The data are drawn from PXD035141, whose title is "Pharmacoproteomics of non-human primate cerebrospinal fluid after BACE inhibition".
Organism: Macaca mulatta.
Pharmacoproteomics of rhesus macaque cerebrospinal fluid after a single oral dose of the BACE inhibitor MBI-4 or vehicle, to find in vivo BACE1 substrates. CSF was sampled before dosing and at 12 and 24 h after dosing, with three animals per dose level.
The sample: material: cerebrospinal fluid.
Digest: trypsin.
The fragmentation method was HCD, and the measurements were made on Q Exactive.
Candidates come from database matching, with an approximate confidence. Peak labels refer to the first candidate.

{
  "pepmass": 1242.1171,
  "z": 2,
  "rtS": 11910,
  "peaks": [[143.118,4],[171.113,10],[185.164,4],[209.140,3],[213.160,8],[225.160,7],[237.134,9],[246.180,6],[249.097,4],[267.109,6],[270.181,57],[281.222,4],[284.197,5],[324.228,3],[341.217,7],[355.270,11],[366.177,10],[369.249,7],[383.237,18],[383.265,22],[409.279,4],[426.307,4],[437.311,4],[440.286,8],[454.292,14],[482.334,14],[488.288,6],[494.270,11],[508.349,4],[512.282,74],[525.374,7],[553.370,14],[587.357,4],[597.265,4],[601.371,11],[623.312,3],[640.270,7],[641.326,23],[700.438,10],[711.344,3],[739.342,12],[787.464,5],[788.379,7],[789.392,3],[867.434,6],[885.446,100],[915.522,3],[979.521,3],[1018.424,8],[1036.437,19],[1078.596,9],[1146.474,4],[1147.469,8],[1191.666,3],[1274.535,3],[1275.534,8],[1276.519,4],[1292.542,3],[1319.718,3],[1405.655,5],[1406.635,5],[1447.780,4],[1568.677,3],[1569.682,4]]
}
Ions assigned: a2+ = 143.12, b2+ = 171.11, int LV-CO = 185.16, int HV-CO = 209.14, int LV = 213.16, int HV = 237.13, y2+ = 246.18, int EH-H2O = 249.10, int EH = 267.11, b3+ = 270.18, int LVA = 284.20, a4+ = 355.27, int EHV = 366.18, y3+ = 383.24, b4+ = 383.27, b5+ = 482.33, y4-H2O+ = 494.27, y4+ = 512.28, a6+ = 525.37, b6+ = 553.37, y5-H2O+ = 623.31, int PFEEH = 640.27, y5+ = 641.33, b7+ = 700.44, int PFEEHV = 739.34, b8+ = 787.46, y6+ = 788.38, y7-H2O+ = 867.43, y7+ = 885.45, b9+ = 915.52, y8-H2O+ = 1018.42, y8+ = 1036.44, b10+ = 1078.60, y9-H2O+ = 1146.47, y9-NH3+ = 1147.47, b11+ = 1191.67, y10-H2O+ = 1274.54, y10-NH3+ = 1275.53, y10+ = 1292.54, b12+ = 1319.72, y11+ = 1405.66, b13+ = 1447.78, y12+ = 1568.68, y12+ iso1 = 1569.68
Candidate sequences:
1. GLVLVAFSQYLQQC[Trioxidation]PFEEHVK	0.90
PTMs: trioxidation on C14 | Formula: C113H171N27O34S | Precursor error: -0.2 ppm | Intensity explained: 84% | Stretches of unproven order: G1-L2, V20-K21